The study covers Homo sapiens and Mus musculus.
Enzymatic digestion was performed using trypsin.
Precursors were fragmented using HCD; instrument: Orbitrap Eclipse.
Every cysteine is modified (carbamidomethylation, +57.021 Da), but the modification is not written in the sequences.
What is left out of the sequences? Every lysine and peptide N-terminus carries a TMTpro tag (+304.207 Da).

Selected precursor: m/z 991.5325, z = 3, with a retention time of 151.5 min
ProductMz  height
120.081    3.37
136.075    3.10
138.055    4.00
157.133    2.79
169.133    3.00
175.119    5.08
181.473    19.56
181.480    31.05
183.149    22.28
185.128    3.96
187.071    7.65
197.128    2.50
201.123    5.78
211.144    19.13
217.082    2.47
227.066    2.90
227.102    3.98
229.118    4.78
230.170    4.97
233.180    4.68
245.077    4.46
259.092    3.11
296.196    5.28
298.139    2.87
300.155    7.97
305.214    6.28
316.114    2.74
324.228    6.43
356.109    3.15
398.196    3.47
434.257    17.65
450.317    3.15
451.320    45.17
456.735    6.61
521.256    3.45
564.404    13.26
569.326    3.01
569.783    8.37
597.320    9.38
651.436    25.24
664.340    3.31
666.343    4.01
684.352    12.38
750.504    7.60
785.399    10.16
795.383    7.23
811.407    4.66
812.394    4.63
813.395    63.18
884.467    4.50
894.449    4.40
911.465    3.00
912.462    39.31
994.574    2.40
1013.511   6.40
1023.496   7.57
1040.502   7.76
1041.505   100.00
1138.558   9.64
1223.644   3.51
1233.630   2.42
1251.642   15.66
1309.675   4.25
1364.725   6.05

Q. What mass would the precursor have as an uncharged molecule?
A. 2971.576 Da, the result of (m/z minus 1.00728) times 3.

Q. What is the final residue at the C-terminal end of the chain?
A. Lysine (K)

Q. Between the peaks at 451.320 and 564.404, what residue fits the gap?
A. The interval measures 113.084 and matches leucine or isoleucine (L/I), residue mass 113.084.

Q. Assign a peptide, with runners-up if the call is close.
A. EYSEVEPIILSVGEEDEVSIK
Match probability: 0.99

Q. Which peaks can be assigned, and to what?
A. b6 (1041.505); b4 (813.395); y1 (451.320); b5 (912.462); y3 (651.436); internal-PI-CO (183.149); internal-PI (211.144); b1 (434.257); b8 (1251.642); y2 (564.404); b3 (684.352); a4 (785.399); b7 (1138.558); b2 (597.320); internal-GE (187.071); y4 (750.504); b6-H2O (1023.496); b4-H2O (795.383); internal-PII (324.228); a6 (1013.511); intact tag (305.214); b9 (1364.725); internal-LS (201.123); internal-EV (229.118); a5 (884.467); internal-ED (245.077); b5-H2O (894.449); y9 (1309.675); b3-H2O (666.343); internal-EP (227.102); a8 (1223.644); internal-EE (259.092); imm. Y (136.075); a2 (569.326); internal-ED-H2O (227.066); internal-GEE (316.114); internal-SE (217.082); b8-H2O (1233.630); y6 (994.574)

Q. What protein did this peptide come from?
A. GDP-L-fucose synthase (Gfus, P23591, Mus musculus), residues 233 to 253.

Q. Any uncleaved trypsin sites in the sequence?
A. Missed sites: 0.